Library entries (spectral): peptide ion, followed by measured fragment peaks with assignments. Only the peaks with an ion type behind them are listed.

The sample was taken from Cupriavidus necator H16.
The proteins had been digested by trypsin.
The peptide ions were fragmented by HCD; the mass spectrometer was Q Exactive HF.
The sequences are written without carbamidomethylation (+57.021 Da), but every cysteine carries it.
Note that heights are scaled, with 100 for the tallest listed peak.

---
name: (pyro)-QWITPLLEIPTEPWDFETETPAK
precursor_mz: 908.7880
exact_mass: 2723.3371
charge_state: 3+
peaks:
- [453.271, 100.0, "int(PLLE)"]
- [1320.611, 81.9, "y11"]
- [512.250, 79.4, "b4"]
- [1647.755, 78.1, "y14"]
- [566.355, 41.9, "int(PLLEI)"]
- [660.809, 41.4, "y11^2+"]
- [315.203, 36.3, "y3"]
- [1037.478, 35.9, "y9"]
- [411.202, 33.4, "b3"]
- [215.139, 29.1, "int(IT)"]
- [922.452, 26.5, "y8"]
- [211.144, 24.3, "int(PL)"]
- [324.228, 22.4, "int(PLL)"]
- [310.140, 21.1, "int(PTE-H2O)"]
- [646.341, 19.7, "y6"]
- [416.250, 19.7, "y4"]
- [824.381, 18.7, "y14^2+"]
- [399.166, 17.5, "int(PWD)"]
- [494.240, 17.4, "b4-H2O"]
- [1223.558, 16.8, "y10"]
- [328.150, 16.2, "int(PTE)"]
- [722.387, 14.3, "b6"]
- [775.383, 14.3, "y7"]
- [425.276, 14.2, "int(ITPL)"]
- [383.208, 14.2, "a3"]
- [1629.745, 12.3, "y14-H2O"]
- [243.134, 11.5, "int(LE)"]
- [298.119, 11.5, "b2"]
- [284.139, 11.3, "int(PW)"]
- [256.145, 9.8, "int(PW-CO)"]
- [356.218, 9.7, "int(LLE)"]
- [835.473, 8.9, "b7"]
- [199.108, 8.5, "int(TP)"]
- [1550.701, 7.5, "y13"]
- [591.293, 7.1, "b5-H2O"]
- [270.123, 7.0, "a2"]
- [187.144, 6.9, "int(IT-CO)"]
- [964.513, 6.9, "b8"]
- [726.308, 6.7, "int(PTEPWD)"]
- [675.279, 6.7, "int(PWDFE)"]
- [1449.651, 6.5, "y12"]
- [880.923, 5.5, "y15^2+"]
- [312.191, 5.5, "int(ITP)"]
- [545.294, 5.0, "y5"]
- [1302.594, 4.9, "y11-H2O"]
- [1760.833, 4.9, "y15"]
- [609.304, 4.7, "b5"]
Probability: 0.99

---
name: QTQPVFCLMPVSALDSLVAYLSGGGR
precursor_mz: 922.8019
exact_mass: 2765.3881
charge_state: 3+
peaks:
- [879.468, 100.0, "y9"]
- [780.400, 97.6, "y8"]
- [709.362, 71.4, "y7"]
- [1105.517, 68.0, "b9"]
- [1194.612, 47.6, "y12"]
- [433.215, 46.0, "y5"]
- [346.183, 38.9, "y4"]
- [546.299, 30.4, "y6"]
- [1661.887, 26.4, "y17"]
- [1079.585, 26.3, "y11"]
- [1087.505, 24.7, "b9-H2O"]
- [974.476, 22.9, "b8"]
- [583.308, 21.1, "int(PVSALD)"]
- [1465.764, 19.4, "y15"]
- [266.150, 18.9, "int(PVS-H2O)"]
- [992.552, 18.2, "y10"]
- [1307.694, 18.0, "y13"]
- [701.361, 17.2, "b6"]
- [748.352, 14.8, "int(PVFCLM)"]
- [197.129, 12.0, "int(PV)"]
- [284.160, 11.8, "int(PVS)"]
- [554.295, 11.4, "b5"]
- [358.172, 11.1, "b3"]
- [537.266, 9.5, "b5-NH3"]
- [861.388, 9.5, "b7"]
- [1301.638, 9.5, "b11"]
- [956.465, 9.4, "b8-H2O"]
- [617.309, 9.0, "int(PVFCL)"]
- [1378.734, 8.7, "y14"]
- [340.162, 8.5, "b3-H2O"]
- [957.457, 8.2, "b8-NH3"]
- [387.187, 7.7, "int(SALD)"]
- [468.281, 6.7, "int(PVSAL)"]
- [684.336, 5.9, "b6-NH3"]
- [289.162, 5.9, "y3"]
- [355.198, 5.7, "int(PVSA)"]
- [298.140, 5.5, "int(LDS-H2O)"]
- [1459.710, 5.3, "b13"]
- [683.353, 4.9, "b6-H2O"]
- [230.113, 4.6, "b2"]
- [504.227, 4.6, "int(PVFC)"]
- [536.283, 4.4, "b5-H2O"]
- [1756.842, 4.4, "b16-H2O"]
- [316.150, 4.4, "int(LDS)"]
Probability: 0.99

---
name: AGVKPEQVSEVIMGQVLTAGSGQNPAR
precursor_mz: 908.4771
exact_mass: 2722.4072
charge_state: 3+
peaks:
- [786.385, 100.0, "y8"]
- [1071.555, 79.7, "y11"]
- [958.471, 79.4, "y10"]
- [857.422, 53.6, "y9"]
- [1124.595, 37.4, "b11"]
- [562.801, 31.2, "b11^2+"]
- [1237.680, 30.6, "b12"]
- [642.331, 26.4, "y6"]
- [729.363, 24.4, "y7"]
- [1025.527, 23.9, "b10"]
- [343.209, 21.4, "y3"]
- [1170.624, 21.4, "y12"]
- [619.343, 21.3, "b12^2+"]
- [1355.703, 20.2, "y14"]
- [826.937, 16.8, "b16^2+"]
- [513.267, 15.8, "b10^2+"]
- [317.128, 15.3, "int(MGQ)"]
- [504.262, 13.3, "b10-H2O^2+"]
- [809.452, 12.6, "b8"]
- [1368.721, 12.6, "b13"]
- [457.252, 10.8, "y4"]
- [1486.744, 10.2, "y15"]
- [777.403, 9.8, "b15^2+"]
- [1425.738, 9.1, "b14"]
- [1298.677, 8.7, "y13"]
- [1553.808, 7.0, "b15"]
- [713.375, 6.7, "b14^2+"]
- [1053.544, 6.6, "y11-H2O"]
- [684.864, 6.5, "b13^2+"]
- [585.311, 6.0, "y5"]
- [430.211, 5.6, "int(IMGQ)"]
- [316.150, 5.4, "int(VSE)"]
- [710.385, 5.2, "b7"]
- [285.156, 5.1, "int(GQV)"]
- [355.162, 4.5, "int(PEQ)"]
- [1652.869, 4.5, "b16"]
- [582.326, 4.3, "b6"]
- [940.463, 4.2, "y10-H2O"]
- [416.197, 3.6, "int(MGQV)"]
- [228.134, 3.5, "b3"]
- [245.132, 3.5, "int(IM)"]
- [213.160, 3.4, "int(VI)"]
- [896.483, 3.2, "b9"]
- [1599.820, 3.1, "y16"]
- [326.182, 3.1, "y3-NH3"]
- [454.230, 2.8, "int(PEQV)"]
- [398.240, 2.8, "int(GQVL)"]
- [356.229, 2.7, "b4"]
- [217.137, 2.5, "int(IM-CO)"]
Probability: 0.99

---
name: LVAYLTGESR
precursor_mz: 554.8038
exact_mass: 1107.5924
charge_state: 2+
peaks:
- [185.165, 100.0, "a2"]
- [896.448, 79.5, "y8"]
- [86.097, 72.8, "Imm-L/I"]
- [213.160, 60.7, "b2"]
- [549.263, 37.0, "y5"]
- [662.347, 34.7, "y6"]
- [825.410, 27.3, "y7"]
- [284.197, 23.3, "b3"]
- [448.215, 15.4, "y4"]
- [262.151, 14.6, "y2"]
- [136.076, 13.4, "Imm-Y"]
- [207.113, 11.4, "int(AY-CO)"]
- [235.108, 9.4, "int(AY)"]
- [175.119, 9.2, "y1"]
- [348.191, 5.5, "int(AYL)"]
- [419.266, 5.3, "a4"]
- [215.139, 4.5, "int(LT)"]
- [995.518, 4.2, "y9"]
- [334.176, 4.0, "int(VAY)"]
- [171.113, 3.9, "int(VA)"]
- [143.118, 3.9, "int(VA-CO)"]
- [447.260, 3.6, "b4"]
- [84.045, 3.1, "Imm-E-H2O"]
- [277.155, 2.9, "int(YL)"]
- [878.438, 2.5, "y8-H2O"]
- [102.055, 2.1, "Imm-E"]
- [249.160, 2.0, "int(YL-CO)"]
- [197.129, 2.0, "int(LT-H2O)"]
- [644.337, 1.9, "y6-H2O"]
- [112.087, 1.8, "Imm-R-NH3"]
- [245.125, 1.8, "y2-NH3"]
- [158.092, 1.7, "y1-NH3"]
- [532.237, 1.6, "y5-NH3"]
- [404.205, 1.4, "y7-H2O^2+"]
- [187.144, 1.4, "int(LT-CO)"]
Probability: 0.99

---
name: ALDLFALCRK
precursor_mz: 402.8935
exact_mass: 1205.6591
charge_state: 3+
peaks:
- [86.097, 100.0, "Imm-L/I"]
- [157.134, 73.0, "a2"]
- [201.124, 48.7, "int(LD-CO)"]
- [647.366, 40.7, "y5"]
- [120.081, 40.4, "Imm-F"]
- [794.434, 30.4, "y6"]
- [397.721, 29.1, "y6^2+"]
- [511.777, 25.5, "y8^2+"]
- [229.118, 24.8, "int(LD)"]
- [576.328, 21.7, "y4"]
- [185.129, 15.1, "b2"]
- [454.263, 13.3, "y7^2+"]
- [463.245, 12.2, "y3"]
- [84.081, 8.2, "Imm-K-NH3"]
- [324.187, 7.4, "y5^2+"]
- [130.086, 7.0, "y1-NH3"]
- [129.102, 6.9, "y1-H2O"]
- [376.187, 6.6, "int(DLF)"]
- [568.318, 6.2, "y9^2+"]
- [233.165, 6.2, "int(LF-CO)"]
- [191.118, 5.6, "int(FA-CO)"]
- [147.113, 5.6, "y1"]
- [447.224, 4.1, "int(DLFA)"]
- [219.113, 3.8, "int(FA)"]
- [261.160, 3.6, "int(LF)"]
- [303.214, 3.4, "y2"]
- [300.156, 3.0, "b3"]
Probability: 0.99